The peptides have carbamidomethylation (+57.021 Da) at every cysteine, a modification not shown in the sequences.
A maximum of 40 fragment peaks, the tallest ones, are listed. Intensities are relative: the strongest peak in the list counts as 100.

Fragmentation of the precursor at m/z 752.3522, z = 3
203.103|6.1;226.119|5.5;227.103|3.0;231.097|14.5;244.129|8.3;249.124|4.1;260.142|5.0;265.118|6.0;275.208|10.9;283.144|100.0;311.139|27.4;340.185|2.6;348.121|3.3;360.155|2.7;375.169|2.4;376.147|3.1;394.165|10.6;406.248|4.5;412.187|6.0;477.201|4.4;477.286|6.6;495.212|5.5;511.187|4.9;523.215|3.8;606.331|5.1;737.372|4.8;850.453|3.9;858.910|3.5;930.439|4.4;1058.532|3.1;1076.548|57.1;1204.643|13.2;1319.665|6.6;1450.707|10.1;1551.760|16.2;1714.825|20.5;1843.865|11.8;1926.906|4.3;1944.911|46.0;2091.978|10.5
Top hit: YFTEYTMDKPELMEAMKK
Estimated confidence: 99%
Theoretical neutral mass: 2254.0360 Da | Cleavages seen: 15 of 17 | Taxon: Nitrososphaera viennensis | Order not shown by the fragments: P10-E11
Marked peaks: 283.144: a2, 1076.548: y9, 1944.911: y16, 311.139: b2, 1714.825: y14, 1551.760: y13, 231.097: internal TE, 1204.643: y10, 1843.865: y15, 275.208: y2, 2091.978: y17, 1450.707: y12, 244.129: internal DK, 1319.665: y11, 477.286: y4, 203.103: internal TE-CO, 412.187: b3, 265.118: internal YT, 495.212: internal TEYT, 606.331: y5, 260.142: internal MK, 511.187: internal YTMD, 737.372: y6, 406.248: y3, 1926.906: y16-H2O, 249.124: internal FT, 850.453: y7, 523.215: b4-H2O, 348.121: internal TMD, 1058.532: y9-H2O, 227.103: internal PE, 340.185: internal PEL, 375.169: internal MDK

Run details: The sample was sourced from Nitrososphaera viennensis EN76. The sample: strain: EN76; material: cells; treatment: copper limitation (TETA chelator); time: 13 days; extract: TRIzol protein extract. Enzymatic digestion was performed using trypsin. The measurements were made on Q Exactive Plus. The peak lists were processed by MaxQuant, which moves fragments of known charge to their 1+ m/z.